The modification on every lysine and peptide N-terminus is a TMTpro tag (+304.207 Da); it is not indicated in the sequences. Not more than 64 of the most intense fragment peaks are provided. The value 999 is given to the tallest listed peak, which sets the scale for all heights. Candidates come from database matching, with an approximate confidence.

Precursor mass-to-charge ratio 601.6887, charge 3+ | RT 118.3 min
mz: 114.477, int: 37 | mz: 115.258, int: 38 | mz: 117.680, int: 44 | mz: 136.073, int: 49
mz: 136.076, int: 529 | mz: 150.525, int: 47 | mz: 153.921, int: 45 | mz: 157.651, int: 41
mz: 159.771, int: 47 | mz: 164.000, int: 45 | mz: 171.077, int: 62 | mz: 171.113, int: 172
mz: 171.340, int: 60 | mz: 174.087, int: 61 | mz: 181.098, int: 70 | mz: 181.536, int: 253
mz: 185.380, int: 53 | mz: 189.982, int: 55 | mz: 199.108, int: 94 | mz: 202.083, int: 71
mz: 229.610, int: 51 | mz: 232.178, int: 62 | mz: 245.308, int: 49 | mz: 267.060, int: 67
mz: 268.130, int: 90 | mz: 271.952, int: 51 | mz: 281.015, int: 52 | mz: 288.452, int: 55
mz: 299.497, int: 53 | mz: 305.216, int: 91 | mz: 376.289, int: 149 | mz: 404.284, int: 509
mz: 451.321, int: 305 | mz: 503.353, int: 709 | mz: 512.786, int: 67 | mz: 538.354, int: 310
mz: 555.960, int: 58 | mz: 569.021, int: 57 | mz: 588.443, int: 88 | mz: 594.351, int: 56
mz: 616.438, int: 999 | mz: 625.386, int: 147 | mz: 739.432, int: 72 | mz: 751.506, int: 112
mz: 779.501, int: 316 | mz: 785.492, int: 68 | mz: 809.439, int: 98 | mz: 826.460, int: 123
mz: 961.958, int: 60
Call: VVLYPTSNSSK
Match confidence: 0.99
Lower-ranked matches: none
Modified residues: only the fixed ones | Monoisotopic mass: 1802.0435 Da | Intensity explained: 75% | Protein: Calcium-dependent secretion activator 2 (Cadps2, Q8BYR5) | Taxon: Mus musculus | Order taken from the database: P5-T6
Labelled peaks: 451.321: y1, 538.354: y2, 625.386: y3, 739.432: y4, 826.460: y5, 512.786: y7++, 404.284: b1, 503.353: b2, 616.438: b3, 779.501: b4, 809.439: y5-NH3, 376.289: a1, 588.443: a3, 751.506: a4, 171.113: PT-CO internal, 174.087: SN-CO internal, 181.098: PT-H2O internal, 199.108: PT internal, 202.083: SN internal, 136.076: imm Y, 305.216: tag ion

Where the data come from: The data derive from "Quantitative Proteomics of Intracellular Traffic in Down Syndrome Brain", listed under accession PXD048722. Biological source: Mus musculus. The study asks whether chronic fluoxetine treatment in young adulthood changes the synaptic proteome of the cerebral cortex in the Ts65Dn Down syndrome mouse model compared with euploid littermates. Male trisomic and euploid mice received fluoxetine or water from 28 to 88 days of age (4 per group), and synaptic fractions were compared by multiplexed quantitative proteomics. Conditions of this sample: strain: Ts65Dn x B6C3F1 offspring; material: cerebral cortex synaptic fraction; extract: Triton-insoluble synaptic fraction. Proteolysis: trypsin. The mass spectrometer was Orbitrap Fusion.